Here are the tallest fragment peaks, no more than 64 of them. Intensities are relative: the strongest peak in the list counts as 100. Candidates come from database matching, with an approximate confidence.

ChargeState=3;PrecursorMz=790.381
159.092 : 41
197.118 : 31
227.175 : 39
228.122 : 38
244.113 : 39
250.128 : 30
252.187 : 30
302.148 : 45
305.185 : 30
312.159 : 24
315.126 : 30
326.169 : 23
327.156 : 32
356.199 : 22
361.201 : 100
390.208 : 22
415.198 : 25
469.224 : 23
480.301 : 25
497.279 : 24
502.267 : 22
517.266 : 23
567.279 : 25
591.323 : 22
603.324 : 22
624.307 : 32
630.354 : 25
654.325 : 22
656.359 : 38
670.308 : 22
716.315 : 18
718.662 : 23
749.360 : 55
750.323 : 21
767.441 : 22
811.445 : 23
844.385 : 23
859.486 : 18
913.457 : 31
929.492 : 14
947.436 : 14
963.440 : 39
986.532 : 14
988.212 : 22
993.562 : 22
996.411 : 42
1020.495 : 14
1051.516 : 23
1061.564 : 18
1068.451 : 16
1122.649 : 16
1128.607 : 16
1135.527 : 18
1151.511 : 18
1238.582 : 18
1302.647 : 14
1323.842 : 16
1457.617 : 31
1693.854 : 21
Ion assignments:
159.092 → imm W
361.201 → y2
469.224 → b4-NH3
656.359 → b6
913.457 → b9
963.440 → y8
1151.511 → y10
1238.582 → y11
1302.647 → b13-NH3
Ranked matches:
- KDELGIEGAFASTSLTSGEDWR - fairly confident, 90%
Formula: C102H157N27O38 | Monoisotopic mass: 2368.1183 Da | Matched intensity: 20% | Bond coverage: 6 of 21 | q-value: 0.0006 | Species: Corynebacterium glutamicum | Order taken from the database: K1-I6, E7-A9, F10-A11, T13-S14, L15-D20, W21-R22

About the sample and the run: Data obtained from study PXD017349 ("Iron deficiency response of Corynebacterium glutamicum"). Organism(s): Corynebacterium glutamicum ATCC 13032. Recorded for this sample: strain: ATCC 13032; genotype: wild type; material: cells; medium: glucose minimal medium; time: late exponential phase; treatment: regular iron; dose: 36 µM iron. Proteolytic enzyme: trypsin. Source instrument: TripleTOF 6600.